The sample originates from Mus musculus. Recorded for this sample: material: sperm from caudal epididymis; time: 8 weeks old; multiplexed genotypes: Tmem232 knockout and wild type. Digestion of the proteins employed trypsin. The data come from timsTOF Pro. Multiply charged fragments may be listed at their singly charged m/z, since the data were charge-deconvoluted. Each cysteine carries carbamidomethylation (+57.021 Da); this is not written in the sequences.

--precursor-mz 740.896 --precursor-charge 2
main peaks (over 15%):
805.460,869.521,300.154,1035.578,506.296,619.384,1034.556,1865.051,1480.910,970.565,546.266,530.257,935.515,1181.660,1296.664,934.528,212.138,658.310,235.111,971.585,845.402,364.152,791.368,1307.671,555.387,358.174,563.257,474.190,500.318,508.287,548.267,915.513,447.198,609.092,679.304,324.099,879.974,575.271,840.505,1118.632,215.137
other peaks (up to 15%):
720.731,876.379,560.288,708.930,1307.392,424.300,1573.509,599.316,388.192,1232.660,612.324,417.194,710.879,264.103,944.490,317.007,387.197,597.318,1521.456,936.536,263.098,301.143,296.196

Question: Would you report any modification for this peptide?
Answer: Yes, as follows: oxidation on M9.

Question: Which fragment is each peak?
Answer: 506.296 y4; 619.384 y5; 805.460 y6; 1034.556 y8; 1181.660 y9; 1296.664 y10; 300.154 b3; 548.267 b5; 555.387 y5-CH4SO; 869.521 y7-CH4SO; 970.565 y8-CH4SO; 1232.660 y10-CH4SO; 530.257 b5-H2O; 658.310 b6-H2O; 563.257 int FTQW

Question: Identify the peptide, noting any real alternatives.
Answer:
#1 ALDFTQWLM(+15.99)VLK, probability 0.99

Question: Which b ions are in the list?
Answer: b3 and b5.

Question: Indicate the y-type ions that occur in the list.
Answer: y4, y5, y6, y8, y9 and y10.

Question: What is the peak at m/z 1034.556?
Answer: Identity of m/z 1034.556: y8 - the last 8 residues (TQWLMVLK), charge 1+.

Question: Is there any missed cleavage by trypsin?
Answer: None were missed.